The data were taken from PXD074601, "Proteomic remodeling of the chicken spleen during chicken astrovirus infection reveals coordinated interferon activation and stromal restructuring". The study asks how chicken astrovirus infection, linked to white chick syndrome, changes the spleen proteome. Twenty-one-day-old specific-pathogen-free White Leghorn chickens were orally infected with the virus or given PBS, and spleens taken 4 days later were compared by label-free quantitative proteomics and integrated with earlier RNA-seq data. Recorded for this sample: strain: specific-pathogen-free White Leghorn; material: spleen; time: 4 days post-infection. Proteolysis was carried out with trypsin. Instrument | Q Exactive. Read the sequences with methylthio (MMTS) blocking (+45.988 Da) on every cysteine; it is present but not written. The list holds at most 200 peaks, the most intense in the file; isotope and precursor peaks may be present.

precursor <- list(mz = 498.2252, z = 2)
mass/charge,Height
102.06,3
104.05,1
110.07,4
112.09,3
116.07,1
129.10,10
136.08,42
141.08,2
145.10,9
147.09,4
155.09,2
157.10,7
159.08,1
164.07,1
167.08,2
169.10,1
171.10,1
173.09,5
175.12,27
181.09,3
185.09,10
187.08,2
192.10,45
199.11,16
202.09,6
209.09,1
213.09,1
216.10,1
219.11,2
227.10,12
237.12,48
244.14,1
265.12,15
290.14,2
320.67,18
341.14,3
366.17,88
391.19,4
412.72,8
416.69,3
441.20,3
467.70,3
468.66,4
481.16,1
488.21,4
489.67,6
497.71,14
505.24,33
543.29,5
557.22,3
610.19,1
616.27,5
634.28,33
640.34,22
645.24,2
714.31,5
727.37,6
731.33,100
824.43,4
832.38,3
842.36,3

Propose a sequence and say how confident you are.
YTPENTDR (very high)

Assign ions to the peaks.
290.14 [y2]; 391.19 [y3]; 505.24 [y4]; 634.28 [y5]; 731.33 [y6]; 366.17 [y6(2+)]; 832.38 [y7]; 416.69 [y7(2+)]; 265.12 [b2]; 488.21 [y4-17]; 616.27 [y5-18]; 714.31 [y6-17]; 237.12 [a2]; 199.11 [internal TP]; 209.09 [internal PE-18]; 216.10 [internal NT]; 227.10 [internal PE]; 341.14 [internal PEN]; 557.22 [internal PENTD]; 102.06 [immonium E]; 112.09 [immonium R-17]; 136.08 [immonium Y]

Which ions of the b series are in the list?
b2.

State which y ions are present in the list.
y2, y3, y4, y5, y6 and y7.